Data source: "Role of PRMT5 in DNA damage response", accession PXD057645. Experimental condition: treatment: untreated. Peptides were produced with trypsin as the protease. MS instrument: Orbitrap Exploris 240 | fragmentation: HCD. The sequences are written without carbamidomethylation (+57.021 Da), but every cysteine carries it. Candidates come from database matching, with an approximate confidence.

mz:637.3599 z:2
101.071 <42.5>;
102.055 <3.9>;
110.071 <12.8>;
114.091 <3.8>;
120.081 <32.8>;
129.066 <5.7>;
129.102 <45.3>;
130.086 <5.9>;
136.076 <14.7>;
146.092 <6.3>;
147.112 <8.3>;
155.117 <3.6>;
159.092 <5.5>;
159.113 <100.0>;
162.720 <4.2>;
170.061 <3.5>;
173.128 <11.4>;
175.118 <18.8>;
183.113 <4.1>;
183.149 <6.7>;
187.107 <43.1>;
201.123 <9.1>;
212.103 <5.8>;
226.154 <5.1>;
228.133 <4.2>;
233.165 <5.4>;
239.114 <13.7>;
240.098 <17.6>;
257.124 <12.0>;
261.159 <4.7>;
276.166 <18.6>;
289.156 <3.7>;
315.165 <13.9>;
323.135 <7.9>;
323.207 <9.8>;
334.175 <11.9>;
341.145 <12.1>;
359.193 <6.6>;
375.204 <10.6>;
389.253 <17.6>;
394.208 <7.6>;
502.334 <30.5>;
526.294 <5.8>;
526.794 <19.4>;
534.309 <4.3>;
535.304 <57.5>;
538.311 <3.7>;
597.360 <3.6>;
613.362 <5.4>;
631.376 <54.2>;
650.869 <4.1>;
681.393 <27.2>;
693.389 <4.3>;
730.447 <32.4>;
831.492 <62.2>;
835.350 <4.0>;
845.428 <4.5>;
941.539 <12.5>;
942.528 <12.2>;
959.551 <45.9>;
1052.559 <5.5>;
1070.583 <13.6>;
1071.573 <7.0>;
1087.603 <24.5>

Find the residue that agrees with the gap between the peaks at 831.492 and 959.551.
The separation is 128.059, consistent with glutamine (Q) at residue mass 128.059.

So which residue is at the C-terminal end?
Arginine, i.e. R.

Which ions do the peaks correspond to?
immonium Q	101.071
immonium E	102.055
a2	159.113
int(TV-28)	173.128
y1	175.118
int(TV-18)	183.113
b2	187.107
int(TV)	201.123
int(VQ)	228.133
int(QQ)	257.124
y2	276.166
b3	315.165
y3	389.253
y4	502.334
y9-18^2+	535.304
y5-18	613.362
y5	631.376
y6	730.447
y7	831.492
y8-18	941.539
y8-17	942.528
y8	959.551
y9-17	1070.583
y9	1087.603

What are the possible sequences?
  SVQQTVELLTR [99%]

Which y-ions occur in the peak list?
y1, y2, y3, y4, y5, y6, y7, y8 and y9.

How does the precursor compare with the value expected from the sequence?
Calc. m/z 637.3592, error +1.2 ppm.

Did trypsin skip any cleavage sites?
Count: 0.

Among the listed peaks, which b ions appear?
b2 and b3.